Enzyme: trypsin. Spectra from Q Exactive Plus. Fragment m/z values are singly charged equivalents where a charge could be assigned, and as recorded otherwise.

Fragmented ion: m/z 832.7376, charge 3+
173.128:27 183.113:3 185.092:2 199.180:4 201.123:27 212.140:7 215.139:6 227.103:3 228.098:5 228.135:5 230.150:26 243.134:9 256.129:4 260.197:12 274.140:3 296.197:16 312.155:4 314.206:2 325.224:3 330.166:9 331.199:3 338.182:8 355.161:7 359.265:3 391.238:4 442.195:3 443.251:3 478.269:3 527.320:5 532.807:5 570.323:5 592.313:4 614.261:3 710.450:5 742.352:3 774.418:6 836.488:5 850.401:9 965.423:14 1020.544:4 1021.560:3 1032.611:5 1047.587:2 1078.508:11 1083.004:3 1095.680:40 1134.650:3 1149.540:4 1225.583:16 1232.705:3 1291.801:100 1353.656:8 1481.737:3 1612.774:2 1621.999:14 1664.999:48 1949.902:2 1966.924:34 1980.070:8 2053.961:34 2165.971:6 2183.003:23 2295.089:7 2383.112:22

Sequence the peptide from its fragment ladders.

The precursor ion at m/z 832.7376 carries charge 3+, so its neutral mass is 2495.191 Da.

y series, C-terminal end first, starting from the mass of water plus a proton (19.018):
y2 260.197: +241.179 = a gap consistent with K + L/I
y3 391.238: +131.041 = M
y4 478.269: +87.031 = S
y5 592.313: +114.044 = N
y7 850.401: +258.088 = possibly E + E
y8 965.423: +115.022 = D
y9 1078.508: +113.085 = L/I
y10 1225.583: +147.075 = F
y12 1481.737: +256.154 = a gap consistent with K + Q
y13 1612.774: +131.037 = M
y? 1966.924: +354.150 = a gap that this step does not resolve
y? 2053.961: +87.037 = S
y? 2183.003: +129.042 = E
y? 2383.112: +200.109 = a gap consistent with L/I + S, or T + V
Taking the last y ion from MH+ leaves 113.09 = L/I

Starting from a proton (1.007), the b series reads from the N-terminus:
b2 201.123: +200.116 = a gap consistent with L/I + S, or T + V
b3 314.206: +113.083 = L/I
b4 443.251: +129.045 = E

Given the precursor mass, the b ion at 201.123 and the y ion at 2383.112 break bonds that are 87.03 apart: S

The steps fix LSLES[354.150 Da]M[256.154 Da]FLD[258.088 Da]NSM[241.179 Da], where a mass stands for residues that they leave open. I and L are not distinguished.

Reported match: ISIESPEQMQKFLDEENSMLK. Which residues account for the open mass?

354.150 Da is PEQ, whose residues add up to 354.154.
256.154 Da is QK, whose residues add up to 256.154.
258.088 Da is EE, whose residues add up to 258.085.
241.179 Da is LK, whose residues add up to 241.179.
The peptide's calculated mass is 2495.192 Da.

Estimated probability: 99%
Labelled peaks:
260.197: y2+
391.238: y3+
478.269: y4+
592.313: y5+
850.401: y7+
965.423: y8+
1078.508: y9+
1225.583: y10+
1481.737: y12+
1612.774: y13+
1966.924: y16+
2053.961: y17+
2183.003: y18+
2383.112: y20+
201.123: b2+
314.206: b3+
443.251: b4+
1949.902: y16-NH3+
2165.971: y18-NH3+
1083.004: y18-H2O++
183.113: b2-H2O+
296.197: b3-H2O+
173.128: a2+
185.092: int. SP
215.139: int. IE-CO
227.103: int. PE
243.134: int. IE
312.155: int. SIE-H2O
330.166: int. SIE
355.161: int. PEQ
442.195: int. SPEQ
614.261: int. PEQMQ
742.352: int. PEQMQK